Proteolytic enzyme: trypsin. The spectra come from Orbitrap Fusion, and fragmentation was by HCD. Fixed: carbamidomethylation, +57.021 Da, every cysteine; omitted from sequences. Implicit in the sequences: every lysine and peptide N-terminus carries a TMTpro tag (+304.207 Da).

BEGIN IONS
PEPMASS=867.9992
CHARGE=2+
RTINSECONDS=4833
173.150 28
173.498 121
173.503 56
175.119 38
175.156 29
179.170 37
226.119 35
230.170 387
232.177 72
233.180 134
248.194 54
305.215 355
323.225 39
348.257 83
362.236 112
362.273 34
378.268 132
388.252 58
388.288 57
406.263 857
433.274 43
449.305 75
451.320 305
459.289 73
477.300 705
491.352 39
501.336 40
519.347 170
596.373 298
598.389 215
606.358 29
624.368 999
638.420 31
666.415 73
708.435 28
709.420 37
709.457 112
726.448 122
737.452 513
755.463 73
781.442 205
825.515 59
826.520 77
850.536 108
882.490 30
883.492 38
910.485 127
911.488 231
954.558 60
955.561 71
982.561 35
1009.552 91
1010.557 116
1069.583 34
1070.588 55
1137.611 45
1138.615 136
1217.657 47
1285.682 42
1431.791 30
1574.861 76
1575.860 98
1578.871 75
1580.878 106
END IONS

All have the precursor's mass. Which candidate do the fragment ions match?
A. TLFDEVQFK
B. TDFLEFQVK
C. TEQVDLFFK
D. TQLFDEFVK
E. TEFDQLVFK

TLFDEVQFK, listed as A.

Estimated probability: 0.99
Identified fragments: 305.22 whole tag | 378.27 a1 | 406.26 b1 | 451.32 y1 | 491.35 a2 | 501.34 b2-H2O | 519.35 b2 | 598.39 y2 | 638.42 a3 | 666.42 b3 | 708.44 y3-H2O | 709.42 y3-NH3 | 726.45 y3 | 781.44 b4 | 825.52 y4 | 882.49 a5 | 910.49 b5 | 954.56 y5 | 955.56 y5 isotope | 1009.55 b6 | 1069.58 y6 | 1137.61 b7